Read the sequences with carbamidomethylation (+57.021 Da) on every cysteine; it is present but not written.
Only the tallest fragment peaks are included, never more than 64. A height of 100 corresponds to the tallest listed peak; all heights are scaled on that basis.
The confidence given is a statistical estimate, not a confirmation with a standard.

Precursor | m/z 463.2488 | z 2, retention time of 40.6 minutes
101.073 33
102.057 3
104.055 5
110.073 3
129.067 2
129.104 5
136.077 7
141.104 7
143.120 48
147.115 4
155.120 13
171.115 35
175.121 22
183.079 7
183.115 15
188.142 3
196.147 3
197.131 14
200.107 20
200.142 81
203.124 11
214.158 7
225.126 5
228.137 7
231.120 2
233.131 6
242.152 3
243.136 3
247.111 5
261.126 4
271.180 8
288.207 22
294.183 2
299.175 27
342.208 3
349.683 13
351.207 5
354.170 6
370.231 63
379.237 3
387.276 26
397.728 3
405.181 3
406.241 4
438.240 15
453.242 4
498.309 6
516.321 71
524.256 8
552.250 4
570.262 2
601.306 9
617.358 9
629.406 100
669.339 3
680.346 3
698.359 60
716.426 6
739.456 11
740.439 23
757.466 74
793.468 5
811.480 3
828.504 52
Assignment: NIPYSGFK, probability 99%
Modifications: none
Formula: C44H64N10O12
Theoretical neutral mass: 924.4705 Da
Precursor mass error: +13.5 ppm
Share of listed intensity explained: 20%
Bond coverage: 6 of 7
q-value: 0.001
Order not shown by the fragments: N1-I2
Assignments: 129.104 is y1-H2O; 136.077 is imm. Y; 147.115 is y1; 200.142 is a2; 228.137 is b2; 294.183 is y2; 349.683 is y6 2+; 351.207 is y3; 438.240 is y4; 601.306 is y5; 680.346 is y6-H2O; 698.359 is y6

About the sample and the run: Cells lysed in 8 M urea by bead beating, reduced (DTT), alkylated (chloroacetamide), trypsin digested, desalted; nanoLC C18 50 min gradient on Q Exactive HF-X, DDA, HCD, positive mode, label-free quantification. Conditions of this sample: material: bacterial cells; medium: meat simulation medium; time: exponential growth phase. Digestion was done with trypsin. The instrument in this experiment was Q Exactive HF-X; ions were fragmented by HCD.